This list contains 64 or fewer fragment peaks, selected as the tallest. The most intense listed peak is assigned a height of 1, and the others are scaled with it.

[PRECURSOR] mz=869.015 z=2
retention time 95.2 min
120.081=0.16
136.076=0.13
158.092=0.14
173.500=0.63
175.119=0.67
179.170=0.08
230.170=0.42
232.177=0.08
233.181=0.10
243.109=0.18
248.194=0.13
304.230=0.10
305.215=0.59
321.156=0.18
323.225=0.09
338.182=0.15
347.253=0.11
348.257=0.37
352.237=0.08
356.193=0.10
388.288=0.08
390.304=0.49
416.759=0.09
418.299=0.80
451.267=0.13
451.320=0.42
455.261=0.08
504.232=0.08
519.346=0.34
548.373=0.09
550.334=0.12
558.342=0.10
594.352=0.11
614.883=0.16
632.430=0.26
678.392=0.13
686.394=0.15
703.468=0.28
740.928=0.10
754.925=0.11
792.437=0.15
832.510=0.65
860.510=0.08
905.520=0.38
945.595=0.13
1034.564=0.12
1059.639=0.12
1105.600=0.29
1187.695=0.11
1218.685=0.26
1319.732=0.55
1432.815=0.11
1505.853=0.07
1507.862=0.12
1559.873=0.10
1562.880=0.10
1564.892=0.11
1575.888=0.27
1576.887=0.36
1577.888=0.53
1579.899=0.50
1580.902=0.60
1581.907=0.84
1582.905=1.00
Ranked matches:
#1 [+304.2071]-LTLAELNQVLYR, 0.99
Modified residues: a TMTpro tag on the N-terminus
Chemical formula: C73[13C]7H134N18[15N]2O22
Theoretical neutral mass: 1736.0157 Da
Share of listed intensity explained: 47%
Bonds covered: 11 of 11
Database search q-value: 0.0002
From protein: Glycogen debranching enzyme (Agl, A6HVA9)
Taxon: Rattus norvegicus
Precursor neutral mass: 1736.015 Da
What each peak is: 136.08 is imm(Y), 158.09 is y1-NH3, 175.12 is y1, 243.11 is internal NQ, 305.22 is cleaved tag, 321.16 is y2-NH3, 338.18 is y2, 356.19 is internal LNQ, 390.30 is a1, 418.30 is b1, 451.27 is y3, 455.26 is internal LNQV, 519.35 is b2, 550.33 is y4, 632.43 is b3, 678.39 is y5, 703.47 is b4, 792.44 is y6, 832.51 is b5, 860.51 is prec-NH3²⁺, 905.52 is y7, 945.60 is b6, 1034.56 is y8, 1059.64 is b7, 1105.60 is y9, 1187.70 is b8, 1218.69 is y10, 1319.73 is y11

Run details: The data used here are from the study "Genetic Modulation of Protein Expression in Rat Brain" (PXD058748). The material is from Rattus norvegicus. Recorded for this sample: material: whole brain. Protease: trypsin. Mass spectrometer: Orbitrap Fusion. Fragmentation method: HCD.